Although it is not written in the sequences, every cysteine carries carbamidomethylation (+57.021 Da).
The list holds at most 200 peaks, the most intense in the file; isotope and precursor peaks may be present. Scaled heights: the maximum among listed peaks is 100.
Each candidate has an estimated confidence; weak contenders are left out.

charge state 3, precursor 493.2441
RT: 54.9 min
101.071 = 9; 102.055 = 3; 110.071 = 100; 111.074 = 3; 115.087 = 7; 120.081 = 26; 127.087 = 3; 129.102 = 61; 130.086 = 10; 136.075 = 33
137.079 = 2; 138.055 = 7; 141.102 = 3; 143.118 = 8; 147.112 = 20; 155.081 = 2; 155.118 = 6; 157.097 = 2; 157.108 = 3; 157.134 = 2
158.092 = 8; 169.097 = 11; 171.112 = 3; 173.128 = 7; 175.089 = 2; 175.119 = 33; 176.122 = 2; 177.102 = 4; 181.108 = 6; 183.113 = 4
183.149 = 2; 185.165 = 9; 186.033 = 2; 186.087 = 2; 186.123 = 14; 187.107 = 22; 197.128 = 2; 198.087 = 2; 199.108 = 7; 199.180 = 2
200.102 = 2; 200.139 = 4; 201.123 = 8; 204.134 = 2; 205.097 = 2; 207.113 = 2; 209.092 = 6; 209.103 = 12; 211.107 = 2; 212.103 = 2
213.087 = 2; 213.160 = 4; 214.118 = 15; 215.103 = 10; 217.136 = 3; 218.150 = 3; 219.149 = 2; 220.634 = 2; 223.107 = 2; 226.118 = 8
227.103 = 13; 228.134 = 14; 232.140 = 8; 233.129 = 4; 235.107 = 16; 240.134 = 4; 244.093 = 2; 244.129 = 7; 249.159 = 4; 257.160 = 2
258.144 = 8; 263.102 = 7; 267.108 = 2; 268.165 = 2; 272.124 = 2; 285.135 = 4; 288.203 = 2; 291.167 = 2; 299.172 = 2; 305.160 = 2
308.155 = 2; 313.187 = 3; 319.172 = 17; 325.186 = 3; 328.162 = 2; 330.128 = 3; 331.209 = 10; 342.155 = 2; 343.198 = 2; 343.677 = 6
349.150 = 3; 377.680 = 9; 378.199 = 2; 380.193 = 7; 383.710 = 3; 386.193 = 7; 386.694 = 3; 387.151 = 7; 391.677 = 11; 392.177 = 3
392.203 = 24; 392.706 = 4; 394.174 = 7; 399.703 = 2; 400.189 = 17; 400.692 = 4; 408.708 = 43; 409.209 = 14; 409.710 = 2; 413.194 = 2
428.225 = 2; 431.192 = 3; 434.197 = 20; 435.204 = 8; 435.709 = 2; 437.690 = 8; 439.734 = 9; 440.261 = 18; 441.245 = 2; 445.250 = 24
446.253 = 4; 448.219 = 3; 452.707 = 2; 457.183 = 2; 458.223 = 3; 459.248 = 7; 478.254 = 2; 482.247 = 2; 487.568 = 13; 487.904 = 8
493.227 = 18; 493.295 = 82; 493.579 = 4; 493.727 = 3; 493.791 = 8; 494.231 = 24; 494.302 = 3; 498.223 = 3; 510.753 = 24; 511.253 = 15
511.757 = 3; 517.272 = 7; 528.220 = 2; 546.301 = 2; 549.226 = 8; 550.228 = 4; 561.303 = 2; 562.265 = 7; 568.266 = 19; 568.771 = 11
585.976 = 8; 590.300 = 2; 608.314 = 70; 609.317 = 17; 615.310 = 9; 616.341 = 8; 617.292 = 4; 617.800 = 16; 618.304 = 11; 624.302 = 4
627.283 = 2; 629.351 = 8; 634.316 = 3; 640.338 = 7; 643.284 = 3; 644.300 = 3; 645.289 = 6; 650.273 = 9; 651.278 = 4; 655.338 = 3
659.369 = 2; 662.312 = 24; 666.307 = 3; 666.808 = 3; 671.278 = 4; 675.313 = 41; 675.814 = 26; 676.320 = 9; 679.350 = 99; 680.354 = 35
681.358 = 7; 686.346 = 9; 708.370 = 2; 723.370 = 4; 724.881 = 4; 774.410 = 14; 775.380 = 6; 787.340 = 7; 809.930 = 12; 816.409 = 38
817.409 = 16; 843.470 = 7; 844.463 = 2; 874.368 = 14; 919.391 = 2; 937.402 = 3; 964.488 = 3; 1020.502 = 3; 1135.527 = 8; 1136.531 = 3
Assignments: y1 +R 175.119, y2 +G 232.140, y3 +V 331.209, y4 +N 445.250, y5 +Y 608.314, y6 +A 679.350, y7 +H 816.409, y7^2 408.708, y8^2 +F 482.247, y9 +G 1020.502, y9^2 510.753, y10 +D 1135.527, y10^2 568.266, y11^2 +V 617.800, y12^2 +D 675.313, b2 +KD 244.129, b3 +V 343.198, b4 +D 458.223, b6 +GF 662.312, b7^2 +H 400.189, y1-H2O 157.108, y1-NH3 158.092, y4-NH3 428.225, y12-H2O^2 666.307, b2-H2O 226.118, b2-NH3 227.103, b3-H2O 325.186, b5-NH3 498.223, b6-H2O 644.300, b6-NH3 645.289, b7-NH3^2 391.677, a6 634.316, prec-NH3^3 487.568, internal VG-CO 129.102, internal VG 157.097, internal GF-CO 177.102, internal HA-CO 181.108, internal NV-CO 186.123, internal DV-CO 187.107, internal GF 205.097, internal AY-CO 207.113, internal HA 209.103, internal NV 214.118, internal DV 215.103, internal AY 235.107, internal VDG 272.124, internal FH 285.135, internal DVD 330.128, internal GFH 342.155, internal AYN 349.150, internal DVDG 387.151, internal GFHA 413.194, internal AYNV 448.219, internal DGFH 457.183, imm. H 110.071, imm. F 120.081, imm. Y 136.075, imm. H+i 111.074, imm. Y+i 137.079, y1+i 176.122, b7-NH3^2+i 392.177, b7^2+i 400.692, y7^2+i 409.209, y7^2+2i 409.710, y4+i 446.253, prec-NH3^3+i 487.904, y9^2+i 511.253, y9^2+2i 511.757, y10^2+i 568.771, y5+i 609.317, y11^2+i 618.304, y12-H2O^2+i 666.808, y12^2+i 675.814, y12^2+2i 676.320, y6+i 680.354, y6+2i 681.358, y7+i 817.409, y10+i 1136.531
Peptide call: KDVDGFHAYNVGR
How sure: 99%
Chemical formula: C65H96N20O20
Mass error: -0.3 ppm
Share of listed intensity explained: 60%
Backbone bonds with an ion: 12 of 12
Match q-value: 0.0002
Order taken from the database: none

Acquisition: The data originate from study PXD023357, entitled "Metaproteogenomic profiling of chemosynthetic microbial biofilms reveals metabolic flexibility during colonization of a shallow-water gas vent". Sample details: organism: microbial mat metagenome (Epsilon- and Gammaproteobacteria); material: filamentous microbial biofilm; setting: shallow-water marine gas vent, about 3 m depth; extract: total protein, Laemmli buffer and urea, in-gel trypsin digest; method: label-free nanoLC-MS/MS, C18, Q Exactive HF, data-dependent acquisition. The protease used was trypsin.